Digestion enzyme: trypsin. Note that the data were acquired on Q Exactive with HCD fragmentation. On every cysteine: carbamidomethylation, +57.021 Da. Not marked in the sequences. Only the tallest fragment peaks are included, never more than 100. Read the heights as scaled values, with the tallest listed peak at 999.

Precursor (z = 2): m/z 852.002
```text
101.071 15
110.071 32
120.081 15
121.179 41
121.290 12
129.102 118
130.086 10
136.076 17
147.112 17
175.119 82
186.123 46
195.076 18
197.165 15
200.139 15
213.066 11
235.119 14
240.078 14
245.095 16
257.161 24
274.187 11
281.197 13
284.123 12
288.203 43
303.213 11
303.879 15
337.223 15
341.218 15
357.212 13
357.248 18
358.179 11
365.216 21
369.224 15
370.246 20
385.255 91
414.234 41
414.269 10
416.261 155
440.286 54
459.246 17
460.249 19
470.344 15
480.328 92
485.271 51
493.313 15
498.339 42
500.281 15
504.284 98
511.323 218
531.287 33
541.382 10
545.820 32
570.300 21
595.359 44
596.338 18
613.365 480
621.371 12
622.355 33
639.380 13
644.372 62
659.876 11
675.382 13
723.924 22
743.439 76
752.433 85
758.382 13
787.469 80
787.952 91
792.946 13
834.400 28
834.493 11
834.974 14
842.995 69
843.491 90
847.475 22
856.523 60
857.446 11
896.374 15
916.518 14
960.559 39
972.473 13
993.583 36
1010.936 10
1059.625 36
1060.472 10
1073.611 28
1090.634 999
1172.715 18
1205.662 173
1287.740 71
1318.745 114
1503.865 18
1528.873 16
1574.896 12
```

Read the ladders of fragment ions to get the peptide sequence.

With m/z 852.002 and charge 2+, the precursor has a neutral mass of 1701.989 Da.

y-ion series, C-terminus onward, starting at 19.018 (water plus a proton):
y1 175.119: +156.101 = R
y2 288.203: +113.084 = L/I
y3 416.261: +128.058 = Q
y4 531.287: +115.026 = D
y5 644.372: +113.085 = L/I
y6 743.439: +99.067 = V
y7 856.523: +113.084 = L/I
y8 993.583: +137.060 = H
y9 1090.634: +97.051 = P
y10 1205.662: +115.028 = D
y11 1318.745: +113.083 = L/I
y13 1503.865: +185.120 = a gap that could be G + K
y14 1574.896: +71.031 = A
Last y ion to whole peptide (MH+): 128.10 = K

b ladder, read from the N-terminal end, beginning with a proton (1.007):
b2 200.139: +199.132 = a gap that could be A + K
b3 257.161: +57.022 = G
b4 385.255: +128.094 = K
b5 498.339: +113.084 = L/I
b6 613.365: +115.026 = D
b8 847.475: +234.110 = a gap that could be A + Y, or F + S, or H + P
b9 960.559: +113.084 = L/I
b10 1059.625: +99.066 = V
b11 1172.715: +113.090 = L/I
b12 1287.740: +115.025 = D
b14 1528.873: +241.133 = a gap that could be L/I + Q
Gap between the last b ion and the whole peptide (MH+, less water): 156.11 = R

The matching sequence is KAGKLDPHLVLDQLR, which has a calculated mass of 1701.989 Da. Caveat: nothing in these steps tells L from I.

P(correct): 99%
Fragment matches:
175.119  y1
288.203  y2
416.261  y3
531.287  y4
644.372  y5
743.439  y6
856.523  y7
993.583  y8
1090.634  y9
545.820  y9(2+)
1205.662  y10
1318.745  y11
659.876  y11(2+)
723.924  y12(2+)
1503.865  y13
752.433  y13(2+)
1574.896  y14
787.952  y14(2+)
200.139  b2
257.161  b3
385.255  b4
498.339  b5
613.365  b6
847.475  b8
960.559  b9
1059.625  b10
1172.715  b11
1287.740  b12
1528.873  b14
1073.611  y9-NH3
480.328  b5-H2O
595.359  b6-H2O
596.338  b6-NH3
470.344  a5
842.995  prec-H2O(2+)
843.491  prec-NH3(2+)
186.123  int. GK
235.119  int. PH
357.212  int. KLD
370.246  int. AGKL
414.234  int. GKLD
675.382  int. PHLVLD
101.071  imm Q
110.071  imm H